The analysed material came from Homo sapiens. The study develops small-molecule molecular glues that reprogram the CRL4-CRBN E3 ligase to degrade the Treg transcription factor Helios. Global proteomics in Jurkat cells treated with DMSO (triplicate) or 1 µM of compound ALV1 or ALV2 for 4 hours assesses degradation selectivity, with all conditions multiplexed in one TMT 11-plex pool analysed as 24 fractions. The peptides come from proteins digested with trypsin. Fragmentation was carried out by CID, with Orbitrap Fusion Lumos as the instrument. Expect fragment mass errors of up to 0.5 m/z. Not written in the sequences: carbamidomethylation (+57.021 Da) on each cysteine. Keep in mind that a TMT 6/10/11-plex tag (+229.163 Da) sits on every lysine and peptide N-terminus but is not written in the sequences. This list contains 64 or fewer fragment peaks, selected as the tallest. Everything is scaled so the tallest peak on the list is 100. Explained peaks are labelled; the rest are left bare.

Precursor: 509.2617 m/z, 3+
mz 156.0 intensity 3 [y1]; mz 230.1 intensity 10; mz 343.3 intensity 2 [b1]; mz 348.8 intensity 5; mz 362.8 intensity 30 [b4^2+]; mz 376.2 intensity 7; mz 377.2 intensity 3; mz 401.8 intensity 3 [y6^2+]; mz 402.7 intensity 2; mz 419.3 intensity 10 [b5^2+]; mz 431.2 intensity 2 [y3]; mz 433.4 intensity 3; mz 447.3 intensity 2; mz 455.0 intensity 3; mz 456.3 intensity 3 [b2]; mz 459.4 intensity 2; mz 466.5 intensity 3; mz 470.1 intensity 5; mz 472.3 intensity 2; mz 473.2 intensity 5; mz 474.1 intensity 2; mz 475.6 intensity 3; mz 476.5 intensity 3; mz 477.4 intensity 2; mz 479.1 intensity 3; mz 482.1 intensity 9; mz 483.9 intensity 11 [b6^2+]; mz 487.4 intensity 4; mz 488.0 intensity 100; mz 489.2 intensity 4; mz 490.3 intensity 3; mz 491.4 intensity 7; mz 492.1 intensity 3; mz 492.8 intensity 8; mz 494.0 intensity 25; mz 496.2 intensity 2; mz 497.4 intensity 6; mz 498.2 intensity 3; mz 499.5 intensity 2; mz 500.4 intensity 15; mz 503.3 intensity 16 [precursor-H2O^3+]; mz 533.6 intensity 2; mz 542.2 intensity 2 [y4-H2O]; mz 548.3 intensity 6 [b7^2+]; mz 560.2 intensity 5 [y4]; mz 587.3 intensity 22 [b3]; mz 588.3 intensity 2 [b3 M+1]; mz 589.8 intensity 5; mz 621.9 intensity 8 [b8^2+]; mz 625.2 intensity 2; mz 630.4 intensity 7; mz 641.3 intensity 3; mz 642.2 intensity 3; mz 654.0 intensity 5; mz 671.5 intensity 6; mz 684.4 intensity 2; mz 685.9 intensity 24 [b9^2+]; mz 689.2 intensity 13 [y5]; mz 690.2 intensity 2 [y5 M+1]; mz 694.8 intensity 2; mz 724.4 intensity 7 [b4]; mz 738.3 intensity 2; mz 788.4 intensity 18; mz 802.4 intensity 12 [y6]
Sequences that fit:
1) LLMHLEEM[+15.9949]QH (secure)
Mods: oxidation on M8
Molecular formula: C63[13C]4H109N16[15N]O19S2
Mass error: +0.1 ppm
Matched intensity: 37%
Bonds covered: 9 of 9
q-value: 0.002
Source protein: Rho guanine nucleotide exchange factor 1 (ARHGEF1, Q92888)
Protein positions: 197-206
Species: Homo sapiens
Measured neutral mass: 1524.763 Da
Stretches of unproven order: none